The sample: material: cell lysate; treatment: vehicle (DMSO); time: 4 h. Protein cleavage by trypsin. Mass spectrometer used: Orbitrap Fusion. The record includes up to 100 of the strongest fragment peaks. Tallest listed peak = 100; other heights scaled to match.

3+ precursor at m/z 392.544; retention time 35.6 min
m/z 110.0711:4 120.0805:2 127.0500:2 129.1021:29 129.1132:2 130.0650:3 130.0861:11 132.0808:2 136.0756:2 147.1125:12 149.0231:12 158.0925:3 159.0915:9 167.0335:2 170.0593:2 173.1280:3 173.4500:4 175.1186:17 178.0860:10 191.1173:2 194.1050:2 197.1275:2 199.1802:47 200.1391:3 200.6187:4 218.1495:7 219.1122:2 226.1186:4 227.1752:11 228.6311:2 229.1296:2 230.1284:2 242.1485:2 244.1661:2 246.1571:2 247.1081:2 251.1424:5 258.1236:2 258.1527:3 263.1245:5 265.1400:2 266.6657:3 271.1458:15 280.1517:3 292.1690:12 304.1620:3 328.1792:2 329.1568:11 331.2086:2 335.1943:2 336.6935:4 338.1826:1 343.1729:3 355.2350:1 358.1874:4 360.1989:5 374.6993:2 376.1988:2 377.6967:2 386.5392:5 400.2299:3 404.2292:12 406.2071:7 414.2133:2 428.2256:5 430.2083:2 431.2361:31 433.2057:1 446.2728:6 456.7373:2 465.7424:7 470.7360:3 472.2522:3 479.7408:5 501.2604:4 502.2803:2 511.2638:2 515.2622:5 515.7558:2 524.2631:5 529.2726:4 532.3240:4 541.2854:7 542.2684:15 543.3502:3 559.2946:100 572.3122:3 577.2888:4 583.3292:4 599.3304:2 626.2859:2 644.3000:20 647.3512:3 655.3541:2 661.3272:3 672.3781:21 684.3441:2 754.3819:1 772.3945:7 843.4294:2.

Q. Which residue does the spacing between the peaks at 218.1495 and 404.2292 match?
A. The match is tryptophan (W): gap 186.0797, residue mass 186.0793.

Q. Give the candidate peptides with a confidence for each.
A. GDRVTDKWAK (prob. 99%)

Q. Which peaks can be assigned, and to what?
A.
147.1125,y1
218.1495,y2
404.2292,y3
532.3240,y4
266.6657,y4²⁺
647.3512,y5
374.6993,y6²⁺
335.1943,y8³⁺
329.1568,b3
428.2256,b4
529.2726,b5
265.1400,b5²⁺
644.3000,b6
772.3945,b7
479.7408,b8²⁺
515.2622,b9²⁺
129.1021,y1-H2O
130.0861,y1-NH3
200.1391,y2-H2O
194.1050,y3-NH3²⁺
258.1527,y4-NH3²⁺
511.2638,b5-H2O
626.2859,b6-H2O
754.3819,b7-H2O
377.6967,b7-H2O²⁺
470.7360,b8-H2O²⁺
400.2299,a4
386.5392,parent-H2O³⁺
430.2083,int(DKW)
472.2522,int(DRVT)
129.1132,R immonium
159.0915,W immonium